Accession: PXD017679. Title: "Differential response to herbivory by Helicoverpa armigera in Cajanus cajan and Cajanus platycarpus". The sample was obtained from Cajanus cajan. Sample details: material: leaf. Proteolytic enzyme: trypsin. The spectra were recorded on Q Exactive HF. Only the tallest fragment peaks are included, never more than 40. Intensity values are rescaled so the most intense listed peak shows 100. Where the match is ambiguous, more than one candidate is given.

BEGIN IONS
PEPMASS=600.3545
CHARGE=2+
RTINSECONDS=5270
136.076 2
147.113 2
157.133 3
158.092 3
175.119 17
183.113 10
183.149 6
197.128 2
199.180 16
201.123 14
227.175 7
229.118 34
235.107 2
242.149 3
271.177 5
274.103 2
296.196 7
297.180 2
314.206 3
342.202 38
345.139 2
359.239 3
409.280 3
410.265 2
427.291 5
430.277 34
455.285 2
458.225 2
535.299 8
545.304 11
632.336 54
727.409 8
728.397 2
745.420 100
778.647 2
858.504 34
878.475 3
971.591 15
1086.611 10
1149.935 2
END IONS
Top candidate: LDLILSDAALR
Confidence: high, 99%
Lower-ranked matches: none found
Theoretical neutral mass: 1198.6921 Da
Mass error: +1.9 ppm
Share of listed intensity explained: 89%
Bond coverage: 9 of 10
Source protein: Adenylosuccinate synthetase, chloroplastic (PURA, A0A151TU70)
Organism: Cajanus cajan
Measured neutral mass: 1198.694 Da
Assigned peaks: 158.092 -> y1-NH3, 175.119 -> y1, 199.180 -> internal-LI-CO, 201.123 -> a2, 227.175 -> internal-LI, 229.118 -> b2, 271.177 -> y2-NH3, 274.103 -> internal-SDA, 314.206 -> a3, 342.202 -> b3, 345.139 -> internal-SDAA, 359.239 -> y3, 427.291 -> a4, 430.277 -> y4, 455.285 -> b4, 535.299 -> y10-NH3(2+), 545.304 -> y5, 632.336 -> y6, 727.409 -> y7-H2O, 728.397 -> y7-NH3, 745.420 -> y7, 858.504 -> y8, 971.591 -> y9, 1086.611 -> y10